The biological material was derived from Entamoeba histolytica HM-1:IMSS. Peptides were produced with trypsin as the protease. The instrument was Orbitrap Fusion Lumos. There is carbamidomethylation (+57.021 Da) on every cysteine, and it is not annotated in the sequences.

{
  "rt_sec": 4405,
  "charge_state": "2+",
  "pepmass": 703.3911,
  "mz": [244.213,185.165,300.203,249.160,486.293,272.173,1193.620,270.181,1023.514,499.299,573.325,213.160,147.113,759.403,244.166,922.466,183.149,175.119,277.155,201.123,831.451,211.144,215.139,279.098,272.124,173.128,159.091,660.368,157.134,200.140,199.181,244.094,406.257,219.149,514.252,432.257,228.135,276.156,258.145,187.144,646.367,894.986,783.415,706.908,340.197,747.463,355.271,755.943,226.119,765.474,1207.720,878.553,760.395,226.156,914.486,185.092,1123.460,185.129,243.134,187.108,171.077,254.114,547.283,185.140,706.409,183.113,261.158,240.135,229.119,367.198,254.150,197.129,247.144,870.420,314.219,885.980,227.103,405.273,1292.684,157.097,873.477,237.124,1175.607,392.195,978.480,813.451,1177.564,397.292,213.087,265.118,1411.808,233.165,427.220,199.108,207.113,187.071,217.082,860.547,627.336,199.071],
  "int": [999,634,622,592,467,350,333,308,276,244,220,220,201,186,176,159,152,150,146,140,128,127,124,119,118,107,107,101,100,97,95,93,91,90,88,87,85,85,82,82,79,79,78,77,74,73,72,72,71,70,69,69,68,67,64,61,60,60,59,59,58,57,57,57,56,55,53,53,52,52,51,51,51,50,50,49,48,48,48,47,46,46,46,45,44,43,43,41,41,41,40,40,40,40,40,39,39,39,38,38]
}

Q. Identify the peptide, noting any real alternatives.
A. IVGLTYWSPIEK
Probability correct: 0.99

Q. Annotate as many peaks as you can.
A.
ion	m/z
a_2	185.165
y_4	486.293
y_10	1193.620
b_3	270.181
y_8	1023.514
y_5	573.325
b_2	213.160
y_1	147.113
y_6	759.403
y_7	922.466
Imm-W	159.091
y_2	276.156
y_2-H2O	258.145
y_11	1292.684
y_10-H2O	1175.607
internal SPIE	427.220

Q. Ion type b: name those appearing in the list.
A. b2 and b3.

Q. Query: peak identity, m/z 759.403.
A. The identity of the m/z 759.403 peak is y_6: the last 6 residues (WSPIEK), charge 1+.